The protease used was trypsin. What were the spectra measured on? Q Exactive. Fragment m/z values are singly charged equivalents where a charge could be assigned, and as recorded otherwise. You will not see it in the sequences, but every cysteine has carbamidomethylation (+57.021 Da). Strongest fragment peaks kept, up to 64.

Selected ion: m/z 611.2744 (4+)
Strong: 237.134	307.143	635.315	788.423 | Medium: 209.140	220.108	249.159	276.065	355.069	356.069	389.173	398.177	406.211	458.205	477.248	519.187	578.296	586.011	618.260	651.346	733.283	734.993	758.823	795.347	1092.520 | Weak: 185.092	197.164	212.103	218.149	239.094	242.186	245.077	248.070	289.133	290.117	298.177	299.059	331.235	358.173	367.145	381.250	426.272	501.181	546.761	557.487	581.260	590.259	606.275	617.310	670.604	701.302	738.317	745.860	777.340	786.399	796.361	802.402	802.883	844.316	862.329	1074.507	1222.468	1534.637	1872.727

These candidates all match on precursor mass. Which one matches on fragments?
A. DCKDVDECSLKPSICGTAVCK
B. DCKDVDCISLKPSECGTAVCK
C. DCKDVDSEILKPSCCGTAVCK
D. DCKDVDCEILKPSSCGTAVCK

A

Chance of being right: 99%
Assigned peaks: {"y2": 307.14, "y3": 406.21, "y4": 477.25, "y5": 578.30, "y6": 635.32, "y7": 795.35, "y7(2+)": 398.18, "y10": 1092.52, "y10(2+)": 546.76, "b2": 276.07, "b4": 519.19, "b5": 618.26, "b6": 733.28, "b6(2+)": 367.15, "b7": 862.33, "b10": 1222.47, "b13": 1534.64, "y2-H2O": 289.13, "y2-NH3": 290.12, "y6-H2O": 617.31, "y7-H2O": 777.34, "y7-H2O(2+)": 389.17, "y10-H2O": 1074.51, "b4-H2O": 501.18, "b7-H2O": 844.32, "b13-H2O(2+)": 758.82, "a2": 248.07, "a5": 590.26, "internal PS": 185.09, "internal LK": 242.19, "internal DE": 245.08, "internal PSI": 298.18, "internal SLKP": 426.27, "internal PSIC": 458.21}